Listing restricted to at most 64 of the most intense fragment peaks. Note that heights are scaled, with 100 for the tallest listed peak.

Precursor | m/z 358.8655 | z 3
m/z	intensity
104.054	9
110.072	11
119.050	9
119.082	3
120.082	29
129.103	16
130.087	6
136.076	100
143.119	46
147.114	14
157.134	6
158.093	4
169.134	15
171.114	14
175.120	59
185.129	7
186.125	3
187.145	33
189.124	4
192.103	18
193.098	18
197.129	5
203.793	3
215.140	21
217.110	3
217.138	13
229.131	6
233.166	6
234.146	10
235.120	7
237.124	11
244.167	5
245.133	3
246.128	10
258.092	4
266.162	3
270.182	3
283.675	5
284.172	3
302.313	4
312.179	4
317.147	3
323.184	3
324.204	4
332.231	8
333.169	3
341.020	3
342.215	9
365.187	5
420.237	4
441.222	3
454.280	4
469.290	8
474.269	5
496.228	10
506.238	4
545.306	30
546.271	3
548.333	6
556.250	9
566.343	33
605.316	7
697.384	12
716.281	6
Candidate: YTLMPHGKK
Match probability: 0.99
Modifications: none; Chemical formula: C49H79N13O12S; Calculated monoisotopic mass: 1073.5692 Da; Bonds covered: 5 of 8; Observed mass: 1073.575 Da; Order not fixed by the main ion series: Y1-L3, G7-K8
Annotation: 136.076 immonium Y, 566.343 y5, 129.103 y1-H2O, 147.114 y1, 697.384 y6, 110.072 immonium H, 237.124 a2, 104.054 immonium M, 332.231 y3, 469.290 y4, 130.087 y1-NH3, 283.675 y5++, 420.237 PHGK internal, 323.184 HGK internal

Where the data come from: The origin of the sample is Bos taurus. The sample: material: in vitro matured oocytes (pool of 200). Proteins were subjected to digestion with trypsin. Acquisition was done on Q Exactive.